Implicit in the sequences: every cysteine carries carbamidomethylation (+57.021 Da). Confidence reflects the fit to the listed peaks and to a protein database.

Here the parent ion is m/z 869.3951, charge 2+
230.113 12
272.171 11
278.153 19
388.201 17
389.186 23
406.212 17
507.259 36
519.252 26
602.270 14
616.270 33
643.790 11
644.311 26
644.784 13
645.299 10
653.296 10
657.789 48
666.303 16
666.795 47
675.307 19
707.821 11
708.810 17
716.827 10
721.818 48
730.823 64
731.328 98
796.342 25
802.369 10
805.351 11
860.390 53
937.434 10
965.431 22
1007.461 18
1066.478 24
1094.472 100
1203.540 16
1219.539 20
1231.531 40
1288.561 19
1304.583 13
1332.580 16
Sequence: SSTSRPDAYEHTQMK
P(correct): 0.99
PTMs: none
Molecular formula: C71H112N22O27S
Theoretical neutral mass: 1736.7788 Da
Mass error: -1.8 ppm
Matched intensity: 84%
Backbone bonds with an ion: 9 of 14
Source protein: B-cell receptor-associated protein 29 (BCAP29, Q9UHQ4)
Residues: 82-96
Organism: Homo sapiens
Order not fixed by the main ion series: S1-R5, P6-D7
Fragment annotation:
- 230.113: int. TQ
- 278.153: y2
- 388.201: y3-H2O
- 389.186: y3-NH3
- 406.212: y3
- 507.259: y4
- 519.252: b5
- 616.270: b11++
- 644.311: y5
- 657.789: b12-H2O++
- 666.795: b12++
- 721.818: b13-H2O++
- 730.823: b13++
- 731.328: b7
- 796.342: b14++
- 802.369: b8
- 860.390: precursor-H2O++
- 937.434: a9
- 965.431: b9
- 1007.461: y8
- 1066.478: a10
- 1094.472: b10
- 1203.540: a11
- 1219.539: y10
- 1231.531: b11
- 1304.583: a12
- 1332.580: b12

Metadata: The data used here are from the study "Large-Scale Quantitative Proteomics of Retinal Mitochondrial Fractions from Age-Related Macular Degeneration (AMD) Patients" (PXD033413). The sample was taken from Homo sapiens. The sample: material: retinal pigment epithelium, organelle-enriched fraction; clinical group: early AMD (Minnesota Grading System stage 2). The proteins underwent trypsin digestion. Instrument | Orbitrap Fusion Lumos.